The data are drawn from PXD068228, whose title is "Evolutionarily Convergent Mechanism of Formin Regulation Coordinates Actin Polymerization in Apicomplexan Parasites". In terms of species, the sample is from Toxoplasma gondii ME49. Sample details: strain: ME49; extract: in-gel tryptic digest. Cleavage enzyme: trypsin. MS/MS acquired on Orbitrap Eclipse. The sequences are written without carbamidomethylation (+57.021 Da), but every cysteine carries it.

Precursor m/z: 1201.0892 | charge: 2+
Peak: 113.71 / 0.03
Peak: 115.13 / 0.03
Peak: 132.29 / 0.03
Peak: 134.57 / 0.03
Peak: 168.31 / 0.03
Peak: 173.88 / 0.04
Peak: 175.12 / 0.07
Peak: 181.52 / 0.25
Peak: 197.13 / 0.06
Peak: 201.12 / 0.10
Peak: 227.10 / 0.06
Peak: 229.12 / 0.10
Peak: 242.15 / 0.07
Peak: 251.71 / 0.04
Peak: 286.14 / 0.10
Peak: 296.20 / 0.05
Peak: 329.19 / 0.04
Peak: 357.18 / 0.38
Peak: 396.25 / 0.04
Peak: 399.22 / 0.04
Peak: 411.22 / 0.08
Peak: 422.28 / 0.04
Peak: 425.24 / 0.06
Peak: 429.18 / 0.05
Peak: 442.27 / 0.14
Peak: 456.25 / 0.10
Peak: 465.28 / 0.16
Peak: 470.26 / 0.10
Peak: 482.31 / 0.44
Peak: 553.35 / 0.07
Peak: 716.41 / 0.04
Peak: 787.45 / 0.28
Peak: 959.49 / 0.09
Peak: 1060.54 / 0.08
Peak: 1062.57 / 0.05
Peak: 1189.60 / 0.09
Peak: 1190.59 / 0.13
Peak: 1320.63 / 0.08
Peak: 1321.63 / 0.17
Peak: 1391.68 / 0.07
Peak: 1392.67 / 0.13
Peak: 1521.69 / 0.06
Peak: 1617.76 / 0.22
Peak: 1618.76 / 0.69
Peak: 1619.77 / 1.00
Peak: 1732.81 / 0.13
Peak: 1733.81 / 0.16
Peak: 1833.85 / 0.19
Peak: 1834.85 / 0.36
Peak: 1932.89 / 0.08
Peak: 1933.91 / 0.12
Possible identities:
- AGIDIVTNPEAMETGDAYAPPIR: high
Theoretical neutral mass: 2400.1631 Da
Explained intensity: 36%
Interpreted peaks: 482.31: y4, 357.18: b4, 787.45: y7, 1617.76: y15, 465.28: y4-NH3, 442.27: a5, 470.26: b5, 286.14: internal GID, 1189.60: y11, 959.49: y9, 1060.54: y10, 1320.63: y12, 553.35: y5, 175.12: y1, 242.15: b3, 1391.68: y13, 429.18: internal PEAM, 716.41: y6